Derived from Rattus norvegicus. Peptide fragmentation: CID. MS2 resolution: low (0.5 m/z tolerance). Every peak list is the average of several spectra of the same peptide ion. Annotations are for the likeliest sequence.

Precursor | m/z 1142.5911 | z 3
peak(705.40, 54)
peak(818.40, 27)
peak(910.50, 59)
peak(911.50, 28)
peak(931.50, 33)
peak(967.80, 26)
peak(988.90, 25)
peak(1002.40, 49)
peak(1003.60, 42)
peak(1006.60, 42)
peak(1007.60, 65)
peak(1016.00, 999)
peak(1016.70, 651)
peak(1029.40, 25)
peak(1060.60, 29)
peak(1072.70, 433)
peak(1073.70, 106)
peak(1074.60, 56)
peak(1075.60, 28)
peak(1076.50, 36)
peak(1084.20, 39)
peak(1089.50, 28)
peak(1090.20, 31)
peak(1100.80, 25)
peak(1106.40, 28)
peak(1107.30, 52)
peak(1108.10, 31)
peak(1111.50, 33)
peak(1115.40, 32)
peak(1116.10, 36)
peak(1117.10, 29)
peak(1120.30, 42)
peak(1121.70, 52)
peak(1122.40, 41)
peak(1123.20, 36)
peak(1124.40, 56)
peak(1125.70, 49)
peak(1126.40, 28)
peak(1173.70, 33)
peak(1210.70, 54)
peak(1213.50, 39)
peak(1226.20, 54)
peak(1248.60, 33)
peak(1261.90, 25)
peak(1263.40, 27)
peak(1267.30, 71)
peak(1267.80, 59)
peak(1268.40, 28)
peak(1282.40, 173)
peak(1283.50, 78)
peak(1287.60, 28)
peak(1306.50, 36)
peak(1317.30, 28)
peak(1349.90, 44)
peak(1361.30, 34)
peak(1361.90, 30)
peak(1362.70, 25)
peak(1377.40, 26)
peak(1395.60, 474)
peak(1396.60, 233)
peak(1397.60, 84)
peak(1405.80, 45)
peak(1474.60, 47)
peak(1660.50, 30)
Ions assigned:
m/z 931.50: y8
m/z 1002.40: y9 +A
m/z 910.50: y16++
m/z 1016.00: y18++ +PN
m/z 1072.70: y19++ +L
m/z 1210.70: y21++ +EF
m/z 1006.60: b10
m/z 1282.40: b12 +EF
m/z 1395.60: b13 +L
m/z 1283.50: b12 iso1
m/z 1396.60: b13 iso1
Proposed sequence: GVQPLLDAVLEFLPNPSEVQNYALLNQNDSK
ID confidence: probable
Modified residues: none | Chemical formula: C153H241N39O50 | From protein: Elongation factor G, mitochondrial (Gfm1, Q07803) | Protein positions: 306-336 | Residues whose order the peaks leave open: G1-L10, E11-F12, P14-N15, P16-Y22, L24-K31